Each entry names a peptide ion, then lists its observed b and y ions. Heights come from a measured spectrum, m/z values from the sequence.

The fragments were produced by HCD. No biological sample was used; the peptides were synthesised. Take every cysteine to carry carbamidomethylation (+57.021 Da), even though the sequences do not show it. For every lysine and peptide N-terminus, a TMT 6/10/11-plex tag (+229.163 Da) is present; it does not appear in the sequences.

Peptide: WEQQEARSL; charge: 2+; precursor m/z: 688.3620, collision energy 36
1) 132.102   4 y1
2) 219.134   18 y2
3) 375.235   5 y3
4) 416.250   36 b1
5) 446.272   75 y4
6) 545.292   72 b2
7) 575.315   10 y5
8) 579.299   39 b7^2
9) 622.815   13 b8^2
10) 673.351   65 b3
11) 703.373   13 y6
12) 801.409   57 b4
13) 831.432   49 y7
14) 930.452   100 b5
15) 960.474   61 y8
16) 1001.489   30 b6

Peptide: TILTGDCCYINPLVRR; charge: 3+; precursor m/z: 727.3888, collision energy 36
1) 175.119   51 y1
2) 215.648   1 y3^2
3) 320.716   19 y5^2
4) 331.218   26 b1
5) 377.738   9 y6^2
6) 430.288   3 y3
7) 434.280   5 y7^2
8) 444.302   29 b2
9) 515.811   6 y8^2
10) 543.373   2 y4
11) 557.386   46 b3
12) 595.827   5 y9^2
13) 640.425   22 y5
14) 658.434   24 b4
15) 675.842   100 y10^2
16) 715.455   11 b5
17) 733.356   1 y11^2
18) 754.468   16 y6
19) 761.866   6 y12^2
20) 812.390   8 y13^2
21) 830.482   72 b6
22) 867.552   8 y7
23) 868.932   14 y14^2
24) 925.474   15 y15^2
25) 990.513   27 b7
26) 1003.524   17 b15^2
27) 1030.616   4 y8
28) 1150.543   25 b8
29) 1190.646   2 y9
30) 1313.607   13 b9
31) 1350.677   1 y10
32) 1426.691   4 b10
33) 1540.734   4 b11

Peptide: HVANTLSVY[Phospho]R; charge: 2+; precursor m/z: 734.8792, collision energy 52
1) 175.119   52 y1
2) 367.229   100 b1
3) 376.716   3 b5^2
4) 418.149   9 y2
5) 466.298   28 b2
6) 517.217   3 y3
7) 537.335   17 b3
8) 604.249   5 y4
9) 651.378   17 b4
10) 717.333   2 y5
11) 752.425   3 b5
12) 932.424   1 y7

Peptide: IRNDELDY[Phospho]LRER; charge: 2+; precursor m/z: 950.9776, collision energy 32
1) 175.119   44 y1
2) 304.162   12 y2
3) 343.254   8 b1
4) 499.355   11 b2
5) 613.398   9 b3
6) 728.425   100 b4
7) 816.376   76 y5
8) 857.468   19 b5
9) 863.922   26 b11^2
10) 1044.487   9 y7
11) 1085.579   90 b7
12) 1173.530   31 y8
13) 1288.557   5 y9
14) 1328.609   4 b8
15) 1726.836   9 b11

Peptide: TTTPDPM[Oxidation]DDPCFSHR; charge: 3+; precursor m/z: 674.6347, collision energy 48
1) 175.119   100 y1
2) 312.178   23 y2
3) 331.218   62 b1
4) 399.210   24 y3
5) 402.185   6 y6^2
6) 432.266   81 b2
7) 533.313   76 b3
8) 546.278   28 y4
9) 630.366   2 b4
10) 706.309   23 y5
11) 745.393   78 b5
12) 803.362   100 y6
13) 918.389   3 y7
14) 1033.416   3 y8

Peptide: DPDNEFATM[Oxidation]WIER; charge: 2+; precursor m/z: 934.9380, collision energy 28
1) 175.119   15 y1
2) 345.197   100 b1
3) 557.277   38 b3
4) 800.362   8 b5
5) 1524.679   8 y12

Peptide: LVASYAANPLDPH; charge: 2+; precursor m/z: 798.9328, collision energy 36
1) 156.077   54 y1
2) 253.130   100 y2
3) 343.254   19 b1
4) 368.156   4 y3
5) 442.323   22 b2
6) 513.360   20 b3
7) 578.293   9 y5
8) 600.392   26 b4
9) 763.455   29 b5
10) 834.492   38 b6
11) 905.529   37 b7
12) 1019.572   46 b8
13) 1116.625   2 b9
14) 1229.709   2 b10
15) 1344.736   11 b11

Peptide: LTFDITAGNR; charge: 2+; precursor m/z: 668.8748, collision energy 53
1) 175.119   72 y1
2) 289.162   5 y2
3) 343.254   59 b1
4) 346.183   12 y3
5) 417.220   14 y4
6) 444.302   44 b2
7) 518.268   5 y5
8) 591.370   16 b3
9) 631.352   26 y6
10) 706.397   100 b4
11) 746.379   1 y7
12) 819.481   5 b5
13) 994.495   2 y9